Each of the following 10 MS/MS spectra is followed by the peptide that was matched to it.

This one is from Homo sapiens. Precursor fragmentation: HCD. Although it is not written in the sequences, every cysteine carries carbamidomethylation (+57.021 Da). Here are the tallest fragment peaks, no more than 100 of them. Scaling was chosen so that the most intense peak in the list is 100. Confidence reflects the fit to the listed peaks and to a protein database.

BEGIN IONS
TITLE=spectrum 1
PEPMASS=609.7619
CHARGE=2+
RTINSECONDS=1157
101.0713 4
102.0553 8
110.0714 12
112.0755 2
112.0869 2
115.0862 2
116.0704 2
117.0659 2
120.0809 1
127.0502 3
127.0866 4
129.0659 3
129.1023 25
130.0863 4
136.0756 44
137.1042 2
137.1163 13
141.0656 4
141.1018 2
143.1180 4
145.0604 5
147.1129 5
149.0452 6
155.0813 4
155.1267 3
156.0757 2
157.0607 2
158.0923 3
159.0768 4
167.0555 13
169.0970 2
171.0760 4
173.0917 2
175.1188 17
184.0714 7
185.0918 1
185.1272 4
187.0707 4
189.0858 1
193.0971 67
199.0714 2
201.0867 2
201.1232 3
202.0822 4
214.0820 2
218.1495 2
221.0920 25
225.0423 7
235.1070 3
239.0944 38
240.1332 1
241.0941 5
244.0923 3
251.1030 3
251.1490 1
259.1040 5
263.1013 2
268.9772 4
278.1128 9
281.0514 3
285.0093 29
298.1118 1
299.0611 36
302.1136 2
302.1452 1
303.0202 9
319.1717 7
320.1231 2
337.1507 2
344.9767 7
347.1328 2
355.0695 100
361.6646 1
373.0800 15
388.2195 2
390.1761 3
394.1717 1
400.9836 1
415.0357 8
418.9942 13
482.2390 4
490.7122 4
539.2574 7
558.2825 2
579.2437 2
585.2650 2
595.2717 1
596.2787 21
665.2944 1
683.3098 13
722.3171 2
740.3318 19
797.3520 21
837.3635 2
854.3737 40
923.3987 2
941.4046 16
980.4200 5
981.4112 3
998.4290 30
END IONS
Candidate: GYGSGGGSGGYGSR
Posterior probability: 0.99
Other possibilities: none found
Theoretical neutral mass: 1217.5061 Da
Organism: Homo sapiens
Precursor neutral mass: 1217.509 Da
Peak annotations: a2 = 193.0971 | imm. Y = 136.0756 | y10 = 854.3737 | y12 = 998.4290 | b2 = 221.0920 | y6 = 596.2787 | y9 = 797.3520 | y8 = 740.3318 | y1 = 175.1188 | y11 = 941.4046 | y7 = 683.3098 | b3 = 278.1128 | y5 = 539.2574 | y3 = 319.1717 | internal GSG-H2O = 184.0714 | internal GS = 145.0604 | y12-H2O = 980.4200 | internal GSGG = 259.1040 | y4 = 482.2390 | internal GSG = 202.0822 | y12-H2O²⁺ = 490.7122 | y1-NH3 = 158.0923 | y9-H2O²⁺ = 390.1761 | internal GS-H2O = 127.0502 | internal GS-CO = 117.0659 | imm. R-NH3 = 112.0869 | b4-H2O = 347.1328 | y11-H2O = 923.3987 | y8-H2O = 722.3171 | y8-H2O²⁺ = 361.6646 | y7-H2O = 665.2944 | y3-NH3 = 302.1452

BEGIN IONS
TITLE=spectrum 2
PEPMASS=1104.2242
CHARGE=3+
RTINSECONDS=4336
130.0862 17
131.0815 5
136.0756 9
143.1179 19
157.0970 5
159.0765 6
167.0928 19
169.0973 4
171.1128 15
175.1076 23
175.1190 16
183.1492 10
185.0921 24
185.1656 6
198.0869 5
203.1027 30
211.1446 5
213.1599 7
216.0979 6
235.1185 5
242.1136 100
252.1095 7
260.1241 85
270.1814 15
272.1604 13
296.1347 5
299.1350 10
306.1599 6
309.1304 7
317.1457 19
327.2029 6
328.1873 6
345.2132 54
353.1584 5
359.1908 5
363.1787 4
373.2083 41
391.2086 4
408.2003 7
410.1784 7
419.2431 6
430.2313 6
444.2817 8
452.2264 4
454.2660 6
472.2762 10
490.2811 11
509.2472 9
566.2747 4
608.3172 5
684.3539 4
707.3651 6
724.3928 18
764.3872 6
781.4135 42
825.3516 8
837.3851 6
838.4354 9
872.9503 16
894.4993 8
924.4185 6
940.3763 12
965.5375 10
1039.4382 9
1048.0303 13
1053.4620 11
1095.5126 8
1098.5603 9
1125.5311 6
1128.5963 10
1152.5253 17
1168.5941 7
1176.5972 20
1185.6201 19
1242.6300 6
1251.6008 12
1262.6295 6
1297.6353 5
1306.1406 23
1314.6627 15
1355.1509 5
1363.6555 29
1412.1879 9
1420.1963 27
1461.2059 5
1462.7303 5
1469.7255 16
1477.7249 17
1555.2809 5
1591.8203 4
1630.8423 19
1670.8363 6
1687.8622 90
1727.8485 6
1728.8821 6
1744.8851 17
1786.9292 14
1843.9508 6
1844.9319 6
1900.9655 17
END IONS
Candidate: TTGIVLDSGDGVTHN[Deamidated]VPIYEGYALPHAIMRL
Posterior probability: 0.90
Other possibilities: none found
Theoretical neutral mass: 3309.6704 Da
Precursor neutral mass: 3309.651 Da
Peak annotations: b3-H2O = 242.1136 | b3 = 260.1241 | a4 = 345.2132 | b4 = 373.2083 | b2 = 203.1027 | y25²⁺ = 1363.6555 | y26²⁺ = 1420.1963 | b2-H2O = 185.0921 | y24²⁺ = 1306.1406 | a2 = 175.1076 | y21²⁺ = 1176.5972 | y27²⁺ = 1469.7255 | internal GIV = 270.1814 | y18²⁺ = 1048.0303 | internal TGI = 272.1604 | b5 = 472.2762 | y19²⁺ = 1098.5603 | imm. Y = 136.0756 | a5 = 444.2817 | b5-H2O = 454.2660 | internal VLD = 328.1873 | y23²⁺ = 1262.6295 | y3 = 419.2431 | y25-NH3²⁺ = 1355.1509 | y24-NH3²⁺ = 1297.6353 | y27-NH3²⁺ = 1461.2059

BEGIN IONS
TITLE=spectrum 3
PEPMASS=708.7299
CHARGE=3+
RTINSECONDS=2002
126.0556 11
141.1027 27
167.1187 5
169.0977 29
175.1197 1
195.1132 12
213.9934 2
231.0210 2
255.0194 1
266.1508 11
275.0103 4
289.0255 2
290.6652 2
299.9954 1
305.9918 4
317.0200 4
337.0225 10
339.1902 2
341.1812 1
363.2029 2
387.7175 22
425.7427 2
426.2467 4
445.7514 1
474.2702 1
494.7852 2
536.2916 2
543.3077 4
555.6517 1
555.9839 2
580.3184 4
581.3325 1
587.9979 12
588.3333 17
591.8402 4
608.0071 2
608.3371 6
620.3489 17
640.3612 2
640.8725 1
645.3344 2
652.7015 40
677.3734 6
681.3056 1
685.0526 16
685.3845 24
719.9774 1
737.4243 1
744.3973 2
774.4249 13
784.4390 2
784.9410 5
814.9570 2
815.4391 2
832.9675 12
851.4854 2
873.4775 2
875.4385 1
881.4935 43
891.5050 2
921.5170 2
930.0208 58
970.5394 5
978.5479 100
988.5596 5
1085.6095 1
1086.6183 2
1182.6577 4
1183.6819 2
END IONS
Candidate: APPPPPPSRPSVAVPPPPPNR
Posterior probability: 0.99
Other possibilities: none found
Theoretical neutral mass: 2123.1640 Da
Organism: Homo sapiens
Precursor neutral mass: 2123.168 Da
Peak annotations: y19²⁺ = 978.5479 | y18²⁺ = 930.0208 | y17²⁺ = 881.4935 | y19³⁺ = 652.7015 | b2 = 169.0977 | a2 = 141.1027 | y20³⁺ isotope = 685.3845 | y7²⁺ = 387.7175 | y18³⁺ = 620.3489 | y20³⁺ = 685.0526 | y7 = 774.4249 | y16²⁺ = 832.9675 | internal PP = 195.1132 | b3 = 266.1508 | y6 = 677.3734 | internal PP-CO = 167.1187 | y5 = 580.3184 | y5²⁺ = 290.6652 | y18-NH3²⁺ = 921.5170 | y6²⁺ = 339.1902 | b4 = 363.2029 | y15²⁺ = 784.4390 | y1 = 175.1197

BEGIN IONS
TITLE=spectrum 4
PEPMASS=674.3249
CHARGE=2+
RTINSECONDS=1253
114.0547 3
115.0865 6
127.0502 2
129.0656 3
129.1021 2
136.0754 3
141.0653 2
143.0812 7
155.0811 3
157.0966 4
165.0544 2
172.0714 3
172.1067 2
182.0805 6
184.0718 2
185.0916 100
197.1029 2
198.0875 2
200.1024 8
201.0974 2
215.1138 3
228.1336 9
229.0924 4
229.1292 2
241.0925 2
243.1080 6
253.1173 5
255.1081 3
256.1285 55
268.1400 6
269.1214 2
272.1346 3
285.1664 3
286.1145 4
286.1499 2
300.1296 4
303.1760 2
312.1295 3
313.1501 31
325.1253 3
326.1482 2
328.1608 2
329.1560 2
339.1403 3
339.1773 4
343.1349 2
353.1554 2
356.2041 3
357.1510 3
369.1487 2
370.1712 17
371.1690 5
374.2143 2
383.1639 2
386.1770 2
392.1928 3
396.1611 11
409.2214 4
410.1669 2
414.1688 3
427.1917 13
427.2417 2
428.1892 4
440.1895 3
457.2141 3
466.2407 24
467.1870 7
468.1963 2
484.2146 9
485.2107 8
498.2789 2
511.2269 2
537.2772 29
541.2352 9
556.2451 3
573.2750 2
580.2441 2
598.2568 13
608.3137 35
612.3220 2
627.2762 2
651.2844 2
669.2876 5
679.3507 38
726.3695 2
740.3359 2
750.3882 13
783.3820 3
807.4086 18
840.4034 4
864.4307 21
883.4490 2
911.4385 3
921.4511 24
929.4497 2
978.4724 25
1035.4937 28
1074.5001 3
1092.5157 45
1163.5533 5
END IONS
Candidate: [Acetyl]-AAAGGGGGGAAAAGRAY
Posterior probability: 0.99
Other possibilities: none found
Theoretical neutral mass: 1346.6327 Da
Organism: Homo sapiens
Precursor neutral mass: 1346.635 Da
Peak annotations: b2 = 185.0916 | b3 = 256.1285 | y14 = 1092.5157 | y7 = 679.3507 | y6 = 608.3137 | b4 = 313.1501 | y5 = 537.2772 | y13 = 1035.4937 | y12 = 978.4724 | y4 = 466.2407 | y11 = 921.4511 | y10 = 864.4307 | y9 = 807.4086 | b5 = 370.1712 | y8 = 750.3882 | b6 = 427.1917 | b9 = 598.2568 | b8 = 541.2352 | b7 = 484.2146 | a3 = 228.1336 | internal AAG = 200.1024 | internal AA = 143.0812 | y1 = 182.0805 | internal AA-CO = 115.0865 | internal AGGG = 243.1080 | b10 = 669.2876 | y2 = 253.1173 | y15 = 1163.5533 | y3 = 409.2214 | a2 = 157.0966 | internal GGGG = 229.0924 | b1 = 114.0547 | imm. Y = 136.0754 | internal AG = 129.0656 | internal GGG = 172.0714 | internal AGR = 285.1664 | internal AAGR = 356.2041 | y3-NH3 = 392.1928 | b9-H2O = 580.2441 | b11 = 740.3359 | b10-H2O = 651.2844

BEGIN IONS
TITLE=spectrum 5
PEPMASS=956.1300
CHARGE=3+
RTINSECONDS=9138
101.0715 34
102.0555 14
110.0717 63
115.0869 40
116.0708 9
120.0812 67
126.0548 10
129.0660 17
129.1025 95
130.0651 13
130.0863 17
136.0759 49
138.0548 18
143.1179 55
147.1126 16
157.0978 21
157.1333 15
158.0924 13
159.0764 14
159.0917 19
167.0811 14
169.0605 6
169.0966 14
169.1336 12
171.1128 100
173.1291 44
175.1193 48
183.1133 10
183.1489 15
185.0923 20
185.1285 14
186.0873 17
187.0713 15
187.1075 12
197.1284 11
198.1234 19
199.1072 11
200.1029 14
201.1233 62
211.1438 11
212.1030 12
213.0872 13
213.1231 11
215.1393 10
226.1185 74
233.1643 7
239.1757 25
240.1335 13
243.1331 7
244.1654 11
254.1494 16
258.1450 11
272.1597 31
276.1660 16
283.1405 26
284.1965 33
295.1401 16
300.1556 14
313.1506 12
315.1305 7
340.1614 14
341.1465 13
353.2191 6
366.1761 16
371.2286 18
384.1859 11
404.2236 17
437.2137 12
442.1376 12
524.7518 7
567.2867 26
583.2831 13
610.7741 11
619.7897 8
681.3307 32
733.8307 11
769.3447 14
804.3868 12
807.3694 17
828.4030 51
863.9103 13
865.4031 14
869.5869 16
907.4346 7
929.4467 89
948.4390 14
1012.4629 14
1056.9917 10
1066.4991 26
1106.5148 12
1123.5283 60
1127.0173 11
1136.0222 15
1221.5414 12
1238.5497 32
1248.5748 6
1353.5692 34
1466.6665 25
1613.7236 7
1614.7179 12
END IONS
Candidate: VALSPQGTAQ[Deamidated]GELFLDDGHTFNYQTR
Posterior probability: 0.98
Other possibilities: none found
Theoretical neutral mass: 2865.3570 Da
Organism: Homo sapiens
Precursor neutral mass: 2865.368 Da
Peak annotations: b2 = 171.1128 | y7 = 929.4467 | internal PQ = 226.1185 | imm. F = 120.0812 | imm. H = 110.0717 | internal LS = 201.1233 | y9 = 1123.5283 | a2 = 143.1179 | y6 = 828.4030 | imm. Y = 136.0759 | y1 = 175.1193 | internal LS-CO = 173.1291 | imm. Q = 101.0715 | y11 = 1353.5692 | b3 = 284.1965 | y5 = 681.3307 | y10 = 1238.5497 | internal ALS = 272.1597 | y4 = 567.2867 | internal PQG = 283.1405 | y8 = 1066.4991 | y12 = 1466.6665 | internal SP-CO = 157.0978 | internal SP = 185.0923 | internal PQ-CO = 198.1234 | b4 = 371.2286 | internal QG = 186.0873 | y3 = 404.2236 | y13²⁺ = 807.3694 | internal SPQ-H2O = 295.1401 | y2 = 276.1660 | internal ALS-H2O = 254.1494 | internal AL-CO = 157.1333 | y20²⁺ = 1136.0222 | internal Q[Deamidated]G = 187.0713 | y17-H2O²⁺ = 1012.4629 | y16-NH3²⁺ = 948.4390 | internal SP-H2O = 167.0811 | internal AL = 185.1285 | imm. E = 102.0555 | internal GEL = 300.1556 | internal GT = 159.0764 | y1-NH3 = 158.0924 | y14²⁺ = 863.9103 | internal SPQ = 313.1506 | y9-NH3 = 1106.5148 | y10-NH3 = 1221.5414 | y13 isotope = 1614.7179 | y12²⁺ = 733.8307 | y20-H2O²⁺ = 1127.0173 | y10-H2O²⁺ = 610.7741 | internal PQGT = 384.1859 | internal LS-H2O = 183.1133 | y18²⁺ = 1056.9917 | internal EL-CO = 215.1393 | y10²⁺ = 619.7897 | y13 = 1613.7236 | internal EL = 243.1331 | y8-H2O²⁺ = 524.7518 | b4-H2O = 353.2191 | y22²⁺ = 1248.5748

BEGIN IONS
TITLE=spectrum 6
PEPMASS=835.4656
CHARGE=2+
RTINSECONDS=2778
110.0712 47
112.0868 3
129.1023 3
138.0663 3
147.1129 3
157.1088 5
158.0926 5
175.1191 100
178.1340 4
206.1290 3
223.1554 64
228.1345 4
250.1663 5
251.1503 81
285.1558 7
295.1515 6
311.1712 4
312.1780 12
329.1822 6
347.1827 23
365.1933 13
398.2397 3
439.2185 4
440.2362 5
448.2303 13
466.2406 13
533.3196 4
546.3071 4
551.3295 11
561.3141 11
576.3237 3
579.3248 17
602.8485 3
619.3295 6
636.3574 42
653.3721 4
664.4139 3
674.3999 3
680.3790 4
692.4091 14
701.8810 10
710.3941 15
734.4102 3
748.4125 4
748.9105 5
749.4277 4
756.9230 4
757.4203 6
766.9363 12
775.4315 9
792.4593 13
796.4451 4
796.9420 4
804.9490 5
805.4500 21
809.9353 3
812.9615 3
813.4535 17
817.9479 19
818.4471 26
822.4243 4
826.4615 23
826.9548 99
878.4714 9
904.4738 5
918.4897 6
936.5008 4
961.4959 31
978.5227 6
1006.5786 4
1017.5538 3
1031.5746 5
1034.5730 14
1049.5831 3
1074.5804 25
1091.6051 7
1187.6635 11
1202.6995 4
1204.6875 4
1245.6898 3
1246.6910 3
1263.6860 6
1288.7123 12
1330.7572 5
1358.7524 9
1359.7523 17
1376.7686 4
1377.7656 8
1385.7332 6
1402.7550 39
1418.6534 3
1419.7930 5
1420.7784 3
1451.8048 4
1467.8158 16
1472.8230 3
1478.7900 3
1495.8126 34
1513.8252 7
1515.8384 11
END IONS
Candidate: HLNTLLGERPVQHR
Posterior probability: 0.99
Other possibilities: none found
Theoretical neutral mass: 1668.9172 Da
Organism: Homo sapiens
Precursor neutral mass: 1668.917 Da
Peak annotations: y1 = 175.1191 | parent-NH3²⁺ = 826.9548 | b2 = 251.1503 | a2 = 223.1554 | imm. H = 110.0712 | y5 = 636.3574 | y12-NH3 = 1402.7550 | b13 = 1495.8126 | y8-NH3 = 961.4959 | y9-NH3 = 1074.5804 | parent-H2O²⁺ = 826.4615 | b3-H2O = 347.1827 | b5 = 579.3248 | a13 = 1467.8158 | y12²⁺ = 710.3941 | b9 = 1034.5730 | b6 = 692.4091 | b4 = 466.2406 | y6 = 792.4593 | b4-H2O = 448.2303 | b3 = 365.1933 | y2 = 312.1780 | y11-NH3 = 1288.7123 | y13²⁺ = 766.9363 | a5 = 551.3295 | y10-NH3 = 1187.6635 | b5-H2O = 561.3141 | y13-NH3 = 1515.8384 | y12-NH3²⁺ = 701.8810 | y6-NH3 = 775.4315 | b8 = 878.4714 | b12 = 1358.7524 | y9 = 1091.6051 | internal LNT = 329.1822 | y8 = 978.5227 | y2-NH3 = 295.1515 | y5-NH3 = 619.3295 | y12 = 1419.7930 | a12 = 1330.7572 | y1-NH3 = 158.0926 | y7-NH3 = 904.4738 | y1-H2O = 157.1088 | y3 = 440.2362 | b13²⁺ isotope = 748.9105 | internal LNT-H2O = 311.1712 | y10 = 1204.6875 | internal LN = 228.1345 | b7 = 749.4277 | b13²⁺ = 748.4125 | a9 = 1006.5786 | y11²⁺ = 653.3721 | y9²⁺ = 546.3071 | b6-H2O = 674.3999 | a6 = 664.4139 | b13-NH3 = 1478.7900 | imm. R-NH3 = 112.0868 | b9-NH3 = 1017.5538 | y10²⁺ = 602.8485

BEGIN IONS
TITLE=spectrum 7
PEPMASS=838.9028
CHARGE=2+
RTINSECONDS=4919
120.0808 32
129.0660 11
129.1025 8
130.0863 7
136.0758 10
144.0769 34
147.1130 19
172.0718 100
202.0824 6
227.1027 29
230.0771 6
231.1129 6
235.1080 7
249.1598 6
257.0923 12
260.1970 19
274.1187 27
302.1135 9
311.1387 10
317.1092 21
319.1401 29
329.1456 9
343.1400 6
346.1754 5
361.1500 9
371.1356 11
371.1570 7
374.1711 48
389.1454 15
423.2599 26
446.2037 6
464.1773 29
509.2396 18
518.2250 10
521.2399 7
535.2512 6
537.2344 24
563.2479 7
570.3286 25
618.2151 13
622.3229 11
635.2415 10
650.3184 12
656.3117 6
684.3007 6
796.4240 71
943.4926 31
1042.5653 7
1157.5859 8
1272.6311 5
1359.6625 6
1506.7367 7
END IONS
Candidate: [Carbamyl]-QFSNDVFPEFYLK
Posterior probability: 0.99
Other possibilities: none found
Theoretical neutral mass: 1675.7882 Da
Organism: Homo sapiens
Precursor neutral mass: 1675.791 Da
Peak annotations: b1 = 172.0718 | y6 = 796.4240 | internal FPE = 374.1711 | a1 = 144.0769 | imm. F = 120.0808 | y7 = 943.4926 | internal PE = 227.1027 | internal FSND = 464.1773 | b2 = 319.1401 | y3 = 423.2599 | y4 = 570.3286 | internal PEFY = 537.2344 | internal SND = 317.1092 | y1 = 147.1130 | y2 = 260.1970 | b3-NH3 = 389.1454 | b5-NH3 = 618.2151 | internal PEFYL = 650.3184 | imm. Y = 136.0758 | internal FY = 311.1387 | b5 = 635.2415 | internal NDV = 329.1456 | b2-NH3 = 302.1135 | y9 = 1157.5859 | y1-H2O = 129.1025 | y1-NH3 = 130.0863 | y8 = 1042.5653 | internal FS = 235.1080 | internal FPEF = 521.2399 | internal ND = 230.0771 | internal SN = 202.0824

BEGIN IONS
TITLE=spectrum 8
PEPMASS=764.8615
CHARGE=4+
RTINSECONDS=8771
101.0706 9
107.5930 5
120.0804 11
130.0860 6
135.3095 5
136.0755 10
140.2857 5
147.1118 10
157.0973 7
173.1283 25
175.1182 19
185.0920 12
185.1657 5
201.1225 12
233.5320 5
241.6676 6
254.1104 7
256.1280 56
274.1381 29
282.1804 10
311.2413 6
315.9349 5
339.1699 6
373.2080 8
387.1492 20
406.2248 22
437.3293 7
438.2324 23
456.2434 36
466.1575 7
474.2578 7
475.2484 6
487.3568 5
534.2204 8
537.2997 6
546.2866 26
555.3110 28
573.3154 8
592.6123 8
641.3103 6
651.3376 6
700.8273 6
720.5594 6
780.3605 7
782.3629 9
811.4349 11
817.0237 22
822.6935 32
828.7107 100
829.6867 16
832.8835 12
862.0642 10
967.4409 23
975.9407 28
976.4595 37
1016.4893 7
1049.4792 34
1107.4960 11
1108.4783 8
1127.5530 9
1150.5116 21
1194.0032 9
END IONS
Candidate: SSVVTVPSSN[Deamidated]FGTQTYTCNVDHKPSNTK
Posterior probability: 0.90
Other possibilities: none found
Theoretical neutral mass: 3055.4193 Da
Organism: Homo sapiens
Precursor neutral mass: 3055.417 Da
Peak annotations: y22³⁺ = 828.7107 | b3-H2O = 256.1280 | b5-H2O = 456.2434 | y18²⁺ = 1049.4792 | b3 = 274.1381 | y17²⁺ = 975.9407 | b6-H2O = 555.3110 | y5 = 546.2866 | internal VT-CO = 173.1283 | y17-NH3²⁺ = 967.4409 | y7²⁺ = 406.2248 | y20²⁺ = 1150.5116 | internal PSSN[Deamidated] = 387.1492 | internal PS = 185.0920 | internal VT = 201.1225 | y14²⁺ = 832.8835 | imm. F = 120.0804 | y7 = 811.4349 | imm. Y = 136.0755 | y1 = 147.1118 | y21²⁺ = 1194.0032 | y13²⁺ = 782.3629 | imm. Q = 101.0706 | b6 = 573.3154 | b4 = 373.2080 | internal PSSN[Deamidated]F = 534.2204 | b5 = 474.2578 | internal PS-CO = 157.0973 | y12²⁺ = 700.8273 | y11-H2O²⁺ = 641.3103 | y1-NH3 = 130.0860

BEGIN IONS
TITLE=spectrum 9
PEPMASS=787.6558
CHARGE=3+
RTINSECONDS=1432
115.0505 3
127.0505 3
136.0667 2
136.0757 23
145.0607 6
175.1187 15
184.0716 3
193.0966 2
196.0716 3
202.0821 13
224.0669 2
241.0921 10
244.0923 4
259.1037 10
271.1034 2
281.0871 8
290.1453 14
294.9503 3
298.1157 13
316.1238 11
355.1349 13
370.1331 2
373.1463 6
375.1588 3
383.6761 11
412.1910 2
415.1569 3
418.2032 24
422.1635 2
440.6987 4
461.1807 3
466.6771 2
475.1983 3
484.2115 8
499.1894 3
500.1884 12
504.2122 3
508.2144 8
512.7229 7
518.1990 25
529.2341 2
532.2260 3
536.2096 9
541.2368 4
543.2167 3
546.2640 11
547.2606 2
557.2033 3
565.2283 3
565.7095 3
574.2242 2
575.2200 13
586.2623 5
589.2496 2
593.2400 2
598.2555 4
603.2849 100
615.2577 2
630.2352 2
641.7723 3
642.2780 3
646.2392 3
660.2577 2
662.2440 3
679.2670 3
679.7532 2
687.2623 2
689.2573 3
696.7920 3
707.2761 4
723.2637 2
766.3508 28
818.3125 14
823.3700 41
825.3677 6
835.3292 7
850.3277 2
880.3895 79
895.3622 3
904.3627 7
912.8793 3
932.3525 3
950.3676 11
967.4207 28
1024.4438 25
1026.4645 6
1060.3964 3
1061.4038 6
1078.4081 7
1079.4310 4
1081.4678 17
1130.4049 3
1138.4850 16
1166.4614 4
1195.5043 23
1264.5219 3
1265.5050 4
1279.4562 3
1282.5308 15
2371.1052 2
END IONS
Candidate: GGSGGGYGNQDQSGGGGSGGYGQQDR via the M+1 peak
Posterior probability: 0.90
Other possibilities: none found
Theoretical neutral mass: 2358.9446 Da
Organism: Homo sapiens
Precursor neutral mass: 2359.946 Da (M+1 peak)
Peak annotations: y5 = 603.2849 | y8 = 880.3895 | y7 = 823.3700 | y6 = 766.3508 | y9 = 967.4207 | y10 = 1024.4438 | b7-H2O = 518.1990 | y3 = 418.2032 | y13 = 1195.5043 | imm. Y = 136.0757 | y11 = 1081.4678 | y12 = 1138.4850 | y14 = 1282.5308 | y1 = 175.1187 | y2 = 290.1453 | b10-NH3 = 818.3125 | b5-H2O = 298.1157 | b6-H2O = 355.1349 | b8-H2O = 575.2200 | b3 = 202.0821 | b11 = 950.3676 | y6²⁺ = 383.6761 | y4 = 546.2640 | b5 = 316.1238 | b4 = 259.1037 | b4-H2O = 241.0921 | b7 = 536.2096 | a7 = 508.2144 | y9²⁺ = 484.2115 | b10 = 835.3292 | b12 = 1078.4081 | y19-NH3²⁺ = 904.3627 | y10²⁺ = 512.7229 | b6 = 373.1463 | internal GS = 145.0607 | b12-NH3 = 1061.4038 | y5-NH3 = 586.2623 | internal QD = 244.0923 | y14-NH3 = 1265.5050 | y13²⁺ = 598.2555 | b9 = 707.2761 | y11²⁺ = 541.2368 | y8²⁺ = 440.6987 | b11-H2O = 932.3525 | b3-H2O = 184.0716 | b9-H2O = 689.2573 | internal GNQD = 415.1569 | b12-H2O = 1060.3964 | internal GS-H2O = 127.0505 | y14²⁺ isotope = 642.2780 | b2 = 115.0505 | y15-H2O²⁺ = 696.7920 | y10-NH3²⁺ = 504.2122 | y6-NH3²⁺ = 375.1588 | y14²⁺ = 641.7723 | y19²⁺ = 912.8793 | y14-H2O = 1264.5219 | y11-H2O²⁺ = 532.2260 | y13-H2O²⁺ = 589.2496 | b8 = 593.2400 | y7²⁺ = 412.1910 | y4-NH3 = 529.2341

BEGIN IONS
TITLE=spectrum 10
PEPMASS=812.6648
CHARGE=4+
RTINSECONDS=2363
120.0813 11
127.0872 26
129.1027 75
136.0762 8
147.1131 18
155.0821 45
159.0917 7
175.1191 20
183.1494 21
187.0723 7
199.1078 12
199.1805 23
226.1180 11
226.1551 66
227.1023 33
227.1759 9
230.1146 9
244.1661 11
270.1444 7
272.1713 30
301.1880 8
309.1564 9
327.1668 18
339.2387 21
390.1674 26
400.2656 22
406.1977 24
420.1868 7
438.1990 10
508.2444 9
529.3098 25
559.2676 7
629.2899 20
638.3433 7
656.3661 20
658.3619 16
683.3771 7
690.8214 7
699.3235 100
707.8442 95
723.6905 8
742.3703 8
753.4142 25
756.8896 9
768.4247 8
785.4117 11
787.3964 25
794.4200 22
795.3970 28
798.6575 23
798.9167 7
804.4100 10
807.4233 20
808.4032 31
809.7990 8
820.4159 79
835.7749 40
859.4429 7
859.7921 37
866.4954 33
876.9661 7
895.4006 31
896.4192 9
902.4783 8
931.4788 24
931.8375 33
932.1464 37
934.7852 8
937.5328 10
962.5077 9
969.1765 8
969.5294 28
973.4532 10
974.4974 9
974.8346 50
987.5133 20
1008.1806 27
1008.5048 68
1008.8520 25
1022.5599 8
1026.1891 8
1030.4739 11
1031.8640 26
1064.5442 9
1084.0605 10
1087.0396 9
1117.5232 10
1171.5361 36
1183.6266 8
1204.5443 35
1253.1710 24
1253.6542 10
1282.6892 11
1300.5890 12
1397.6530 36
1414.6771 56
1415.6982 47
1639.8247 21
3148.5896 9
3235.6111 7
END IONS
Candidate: GPATESEAPLKEDGLLPKPLSSGGEEEEKPR
Posterior probability: 0.99
Other possibilities: none found
Theoretical neutral mass: 3246.6256 Da
Organism: Homo sapiens
Precursor neutral mass: 3246.630 Da
Peak annotations: y13-NH3²⁺ = 699.3235 | y13²⁺ = 707.8442 | y15²⁺ = 820.4159 | internal PK = 226.1551 | y13 = 1414.6771 | b28-H2O²⁺ = 1415.6982 | b2 = 155.0821 | y23³⁺ = 835.7749 | y13-NH3 = 1397.6530 | y11 = 1204.5443 | parent-NH3⁴⁺ = 808.4032 | y2 = 272.1713 | y28³⁺ = 1008.1806 | a2 = 127.0872 | y29³⁺ = 1031.8640 | y4 = 529.3098 | y6 = 787.3964 | y23²⁺ = 1253.1710 | y26³⁺ = 931.4788 | internal LL-CO = 199.1805 | y3 = 400.2656 | y15 = 1639.8247 | internal PLK = 339.2387 | y1 = 175.1191 | b4 = 327.1668 | y5 = 658.3619 | y12-NH3 = 1300.5890 | y9 = 1030.4739 | b3 = 226.1180 | b5-H2O = 438.1990 | y8 = 973.4532 | y20²⁺ = 1084.0605 | y10 = 1117.5232 | y27³⁺ = 974.4974 | b4-H2O = 309.1564 | b11-NH3 = 1064.5442 | internal LL = 227.1759 | y25³⁺ = 902.4783 | b20²⁺ = 1022.5599 | internal GE = 187.0723 | y24³⁺ = 859.4429 | y10²⁺ = 559.2676 | y16²⁺ = 876.9661 | internal PAT = 270.1444